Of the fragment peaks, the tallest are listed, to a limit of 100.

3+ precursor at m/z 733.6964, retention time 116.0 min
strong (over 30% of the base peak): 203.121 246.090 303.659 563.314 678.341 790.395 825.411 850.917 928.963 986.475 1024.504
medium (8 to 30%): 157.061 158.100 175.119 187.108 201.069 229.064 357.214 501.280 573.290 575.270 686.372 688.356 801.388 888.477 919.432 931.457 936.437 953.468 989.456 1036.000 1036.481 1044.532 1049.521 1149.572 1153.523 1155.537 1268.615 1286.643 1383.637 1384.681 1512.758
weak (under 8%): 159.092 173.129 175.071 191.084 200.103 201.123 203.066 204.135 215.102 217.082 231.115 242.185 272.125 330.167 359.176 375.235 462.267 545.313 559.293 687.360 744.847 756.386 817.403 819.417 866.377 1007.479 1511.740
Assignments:
* 175.119 = y1
* 375.235 = y3
* 462.267 = y4
* 563.314 = y5
* 678.341 = y6
* 825.411 = y7
* 953.468 = y8
* 1024.504 = y9
* 1155.537 = y10
* 1268.615 = y11
* 1383.637 = y12
* 1511.740 = y13
* 756.386 = y13^2
* 246.090 = b2
* 359.176 = b3
* 931.457 = b8
* 1044.532 = b9
* 545.313 = y5-H2O
* 936.437 = y8-NH3
* 1007.479 = y9-NH3
* 229.064 = b2-NH3
* 157.061 = int(SS-H2O)
* 173.129 = int(IS-CO)
* 175.071 = int(SS)
* 200.103 = int(AQ)
* 201.123 = int(IS)
* 217.082 = int(SE)
* 242.185 = int(IK)
* 330.167 = int(ISE)
* 357.214 = int(IKD)
Candidate: MNISEIKDLMAQFDTSSLR [99%]
PTMs: none; Chemical formula: C93H155N25O32S2; Monoisotopic mass: 2198.0711 Da; Intensity explained: 47%; Backbone bonds with an ion: 14 of 18; Protein match: Biotin carboxyl carrier protein of acetyl-CoA carboxylase (IGS65_000100, A0AAX1K2A7); Protein positions: 1-19; Residues whose order the peaks leave open: M1-N2, S4-I6, S17-L18

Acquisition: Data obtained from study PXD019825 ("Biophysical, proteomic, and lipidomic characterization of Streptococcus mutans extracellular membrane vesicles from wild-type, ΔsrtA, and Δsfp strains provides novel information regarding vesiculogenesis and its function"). The sample analysed here came from Streptococcus mutans serotype C. Conditions of this sample: material: cytoplasmic membrane; medium: Terleckyj defined medium; genotype: wild type. The digesting enzyme was trypsin. Measurements were performed with Q Exactive HF as the instrument.